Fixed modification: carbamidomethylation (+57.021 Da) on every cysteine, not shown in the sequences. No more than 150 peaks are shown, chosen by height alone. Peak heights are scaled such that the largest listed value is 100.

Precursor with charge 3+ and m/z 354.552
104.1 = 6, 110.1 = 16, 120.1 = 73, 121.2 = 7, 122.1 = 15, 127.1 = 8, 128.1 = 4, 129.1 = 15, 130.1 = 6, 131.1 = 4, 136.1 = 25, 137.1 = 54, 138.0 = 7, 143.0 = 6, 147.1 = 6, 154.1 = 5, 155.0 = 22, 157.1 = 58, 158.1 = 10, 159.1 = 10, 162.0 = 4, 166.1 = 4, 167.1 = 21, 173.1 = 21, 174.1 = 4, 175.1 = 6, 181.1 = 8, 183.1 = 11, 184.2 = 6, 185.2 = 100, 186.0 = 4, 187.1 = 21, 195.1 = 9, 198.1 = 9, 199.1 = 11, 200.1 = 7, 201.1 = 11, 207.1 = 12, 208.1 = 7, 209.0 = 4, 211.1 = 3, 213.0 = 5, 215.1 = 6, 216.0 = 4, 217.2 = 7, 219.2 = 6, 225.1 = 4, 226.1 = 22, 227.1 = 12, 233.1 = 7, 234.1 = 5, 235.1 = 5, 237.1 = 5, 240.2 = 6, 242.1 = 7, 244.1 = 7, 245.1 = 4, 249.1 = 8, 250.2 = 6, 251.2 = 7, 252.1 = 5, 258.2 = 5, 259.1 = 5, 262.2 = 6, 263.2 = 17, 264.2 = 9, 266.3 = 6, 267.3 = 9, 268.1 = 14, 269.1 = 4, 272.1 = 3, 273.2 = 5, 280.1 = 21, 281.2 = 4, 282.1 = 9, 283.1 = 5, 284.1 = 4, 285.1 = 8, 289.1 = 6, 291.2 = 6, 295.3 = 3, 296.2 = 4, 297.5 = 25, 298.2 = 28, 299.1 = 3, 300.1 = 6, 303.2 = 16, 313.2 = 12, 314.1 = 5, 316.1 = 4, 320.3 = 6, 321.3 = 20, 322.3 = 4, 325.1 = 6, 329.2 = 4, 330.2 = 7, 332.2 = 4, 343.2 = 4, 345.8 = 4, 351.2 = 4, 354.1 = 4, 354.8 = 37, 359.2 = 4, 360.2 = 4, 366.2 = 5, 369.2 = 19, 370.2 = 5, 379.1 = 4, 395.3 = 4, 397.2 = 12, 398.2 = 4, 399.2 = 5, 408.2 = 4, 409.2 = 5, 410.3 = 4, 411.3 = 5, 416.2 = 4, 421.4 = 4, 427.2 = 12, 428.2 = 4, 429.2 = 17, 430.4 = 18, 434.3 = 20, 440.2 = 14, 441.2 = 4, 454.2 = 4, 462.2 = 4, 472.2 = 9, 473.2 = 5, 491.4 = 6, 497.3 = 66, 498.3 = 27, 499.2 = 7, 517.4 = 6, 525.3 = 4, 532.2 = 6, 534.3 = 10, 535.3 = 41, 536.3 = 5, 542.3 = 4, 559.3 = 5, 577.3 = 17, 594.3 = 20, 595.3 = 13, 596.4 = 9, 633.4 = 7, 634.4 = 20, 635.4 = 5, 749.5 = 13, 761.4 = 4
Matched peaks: 321.3 (y2+), 434.3 (y3+), 535.3 (y4+), 268.1 (y4++), 634.4 (y5+), 749.5 (y6+), 313.2 (b3+), 303.2 (y2-H2O+), 157.1 (a2+), 185.2 (y1+ or b2+), 430.4 (b8-H2O++ or y7-H2O++), 536.3 (y4+ isotope), 635.4 (y5+ isotope)
Leading candidate: AIQDVTIK[Label:13C(6)15N(2)]R[Label:13C(6)15N(4)]
Match confidence: 0.99
Not ruled out: none
Molecular formula: C33[13C]12H82N8[15N]6O14 | Precursor neutral mass: 1060.634 Da

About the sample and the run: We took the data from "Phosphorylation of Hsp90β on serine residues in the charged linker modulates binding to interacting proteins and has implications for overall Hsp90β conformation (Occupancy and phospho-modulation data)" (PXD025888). The sample was taken from Homo sapiens. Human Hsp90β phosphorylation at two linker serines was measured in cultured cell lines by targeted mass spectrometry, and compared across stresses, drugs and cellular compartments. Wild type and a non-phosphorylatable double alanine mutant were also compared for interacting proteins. Run on Orbitrap Fusion. Fragment tolerance: 0.5 m/z.